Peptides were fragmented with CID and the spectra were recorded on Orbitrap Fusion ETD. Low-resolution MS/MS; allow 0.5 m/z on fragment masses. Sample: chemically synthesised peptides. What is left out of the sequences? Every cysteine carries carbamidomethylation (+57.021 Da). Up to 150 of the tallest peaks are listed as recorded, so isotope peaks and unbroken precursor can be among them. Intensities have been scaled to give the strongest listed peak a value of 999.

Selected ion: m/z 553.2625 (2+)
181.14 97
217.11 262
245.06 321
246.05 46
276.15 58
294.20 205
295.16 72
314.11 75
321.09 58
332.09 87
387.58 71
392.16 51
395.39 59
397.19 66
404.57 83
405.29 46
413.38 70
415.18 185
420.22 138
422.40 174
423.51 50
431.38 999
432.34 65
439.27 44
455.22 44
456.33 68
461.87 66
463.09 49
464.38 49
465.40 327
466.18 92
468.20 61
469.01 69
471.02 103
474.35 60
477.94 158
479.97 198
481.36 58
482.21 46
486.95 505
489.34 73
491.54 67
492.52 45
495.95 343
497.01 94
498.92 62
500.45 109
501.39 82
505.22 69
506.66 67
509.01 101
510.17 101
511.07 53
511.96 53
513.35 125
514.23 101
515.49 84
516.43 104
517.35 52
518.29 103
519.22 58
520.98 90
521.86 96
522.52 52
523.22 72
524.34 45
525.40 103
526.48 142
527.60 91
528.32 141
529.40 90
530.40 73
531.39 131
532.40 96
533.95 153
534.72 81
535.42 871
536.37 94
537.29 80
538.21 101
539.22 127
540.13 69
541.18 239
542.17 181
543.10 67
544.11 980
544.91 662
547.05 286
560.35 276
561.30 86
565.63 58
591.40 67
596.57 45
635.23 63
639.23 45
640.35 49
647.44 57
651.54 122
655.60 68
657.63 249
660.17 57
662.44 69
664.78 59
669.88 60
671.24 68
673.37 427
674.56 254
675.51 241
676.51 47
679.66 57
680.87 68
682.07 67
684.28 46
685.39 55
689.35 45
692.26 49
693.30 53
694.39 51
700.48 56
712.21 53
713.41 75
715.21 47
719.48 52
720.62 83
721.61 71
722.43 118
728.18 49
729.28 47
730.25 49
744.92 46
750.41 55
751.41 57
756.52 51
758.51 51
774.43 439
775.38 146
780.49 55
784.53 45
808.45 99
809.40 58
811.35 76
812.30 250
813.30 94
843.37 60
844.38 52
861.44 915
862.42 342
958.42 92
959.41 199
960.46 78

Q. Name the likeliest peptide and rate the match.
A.
1. DESTLEHFK (prob. 99%)

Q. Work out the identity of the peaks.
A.
217.11 → a2
245.06 → b2
276.15 → y2-18
294.20 → y2
314.11 → b3-18
332.09 → b3
415.18 → b4-18
431.38 → y3 or y7^2
495.95 → y8^2
528.32 → b5-18
544.11 → p-18^2
560.35 → y4
561.30 → y4 13C
673.37 → y5
774.43 → y6
775.38 → y6 13C
812.30 → b7
813.30 → b7 13C
861.44 → y7
862.42 → y7 13C
959.41 → b8
960.46 → b8 13C

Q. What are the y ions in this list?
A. y2, y4, y5, y6, y7 and y8.